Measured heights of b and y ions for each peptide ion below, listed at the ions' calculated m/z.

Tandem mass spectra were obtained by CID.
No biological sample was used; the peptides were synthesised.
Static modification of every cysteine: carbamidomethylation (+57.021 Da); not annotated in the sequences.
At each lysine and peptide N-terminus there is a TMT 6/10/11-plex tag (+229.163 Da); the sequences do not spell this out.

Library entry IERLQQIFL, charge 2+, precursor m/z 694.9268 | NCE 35
-----
279.170/9.0 <y(2)>
343.254/5.0 <b(1)>
371.245/2.0 <b(4)²⁺>
435.274/10.0 <b(5)²⁺>
472.297/10.0 <b(2)>
499.303/76.0 <b(6)²⁺>
520.313/1.0 <y(4)>
555.845/100.0 <b(7)²⁺>
628.398/13.0 <b(3)>
629.379/64.0 <b(8)²⁺>
741.482/4.0 <b(4)>
869.541/10.0 <b(5)>
917.557/10.0 <y(7)>
997.599/15.0 <b(6)>
1046.599/10.0 <y(8)>
1110.683/16.0 <b(7)>
1257.752/1.0 <b(8)>
-----

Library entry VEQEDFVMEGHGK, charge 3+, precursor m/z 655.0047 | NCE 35
-----
285.682/27.0 <y(3)²⁺>
314.192/13.0 <y(4)²⁺>
329.239/5.0 <b(1)>
376.276/14.0 <y(1)>
378.714/7.0 <y(5)²⁺>
433.297/100.0 <y(2)>
444.234/26.0 <y(6)²⁺>
458.281/10.0 <b(2)>
493.768/8.0 <y(7)²⁺>
567.302/38.0 <y(8)²⁺>
570.356/32.0 <y(3)>
586.340/9.0 <b(3)>
624.816/4.0 <y(9)²⁺>
627.378/54.0 <y(4)>
689.337/1.0 <y(10)²⁺>
715.382/7.0 <b(4)>
753.366/7.0 <y(11)²⁺>
756.420/29.0 <y(5)>
765.858/22.0 <b(11)²⁺>
794.369/11.0 <b(12)²⁺>
817.888/7.0 <y(12)²⁺>
830.409/69.0 <b(5)>
887.461/28.0 <y(6)>
977.478/45.0 <b(6)>
986.529/3.0 <y(7)>
1076.546/40.0 <b(7)>
1133.598/1.0 <y(8)>
1207.587/11.0 <b(8)>
1336.629/13.0 <b(9)>
1393.651/16.0 <b(10)>
-----

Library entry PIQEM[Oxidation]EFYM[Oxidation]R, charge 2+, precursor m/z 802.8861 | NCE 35
-----
568.366/100.0 <b(3)>
632.286/50.0 <y(4)>
697.408/50.0 <b(4)>
973.486/100.0 <b(6)>
-----

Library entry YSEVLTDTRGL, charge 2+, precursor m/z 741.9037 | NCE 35
-----
393.234/5.0 <b(1)>
446.272/88.0 <y(4)>
480.266/2.0 <b(2)>
561.299/2.0 <y(5)>
609.308/11.0 <b(3)>
647.846/17.0 <b(9)²⁺>
662.347/3.0 <y(6)>
676.356/5.0 <b(10)²⁺>
708.377/12.0 <b(4)>
775.431/3.0 <y(7)>
821.461/12.0 <b(5)>
874.499/7.0 <y(8)>
922.508/5.0 <b(6)>
1003.542/2.0 <y(9)>
1037.535/100.0 <b(7)>
1090.574/8.0 <y(10)>
1138.583/1.0 <b(8)>
-----

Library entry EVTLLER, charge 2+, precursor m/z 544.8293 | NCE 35
-----
175.119/44.0 <y(1)>
304.162/4.0 <y(2)>
359.213/33.0 <b(1)>
417.246/6.0 <y(3)>
458.281/20.0 <b(2)>
530.330/10.0 <y(4)>
559.329/29.0 <b(3)>
631.377/22.0 <y(5)>
672.413/87.0 <b(4)>
730.446/38.0 <y(6)>
785.497/83.0 <b(5)>
914.540/100.0 <b(6)>
-----

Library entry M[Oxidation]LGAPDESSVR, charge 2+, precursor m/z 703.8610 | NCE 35
-----
361.219/1.0 <y(3)>
377.206/11.0 <b(1)>
430.709/1.0 <y(8)²⁺>
448.251/35.0 <y(4)>
490.290/9.0 <b(2)>
547.311/5.0 <b(3)>
577.294/100.0 <y(5)>
618.348/22.0 <b(4)>
692.321/1.0 <y(6)>
789.374/21.0 <y(7)>
830.428/59.0 <b(6)>
860.411/6.0 <y(8)>
917.432/23.0 <y(9)>
959.471/18.0 <b(7)>
1030.516/21.0 <y(10)>
1046.503/3.0 <b(8)>
1133.535/3.0 <b(9)>
1232.603/6.0 <b(10)>
-----

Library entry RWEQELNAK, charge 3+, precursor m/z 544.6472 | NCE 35
-----
193.639/3.0 <b(1)²⁺>
286.679/4.0 <b(2)²⁺>
337.724/17.0 <y(4)²⁺>
351.200/42.0 <b(3)²⁺>
376.276/65.0 <y(1)>
386.271/8.0 <b(1)>
402.245/3.0 <y(5)²⁺>
415.230/29.0 <b(4)²⁺>
447.313/56.0 <y(2)>
466.274/40.0 <y(6)²⁺>
479.751/100.0 <b(5)²⁺>
530.795/36.0 <y(7)²⁺>
536.293/40.0 <b(6)²⁺>
561.356/76.0 <y(3)>
572.351/10.0 <b(2)>
593.314/76.0 <b(7)²⁺>
623.835/2.0 <y(8)²⁺>
628.833/22.0 <b(8)²⁺>
674.440/47.0 <y(4)>
701.393/19.0 <b(3)>
803.482/11.0 <y(5)>
829.452/3.0 <b(4)>
931.541/27.0 <y(6)>
958.494/10.0 <b(5)>
1060.584/2.0 <y(7)>
1071.578/4.0 <b(6)>
1185.621/2.0 <b(7)>
1256.658/2.0 <b(8)>
-----

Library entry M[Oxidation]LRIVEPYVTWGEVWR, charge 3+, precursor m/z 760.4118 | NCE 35
-----
460.267/33.3 <y(3)>
494.297/100.0 <b(6)²⁺>
646.331/66.7 <y(5)>
673.889/33.3 <b(9)²⁺>
711.346/100.0 <y(11)²⁺>
724.413/66.7 <b(10)²⁺>
832.410/33.3 <y(6)>
910.484/66.7 <b(13)²⁺>
933.458/66.7 <y(7)>
1292.642/66.7 <y(10)>
-----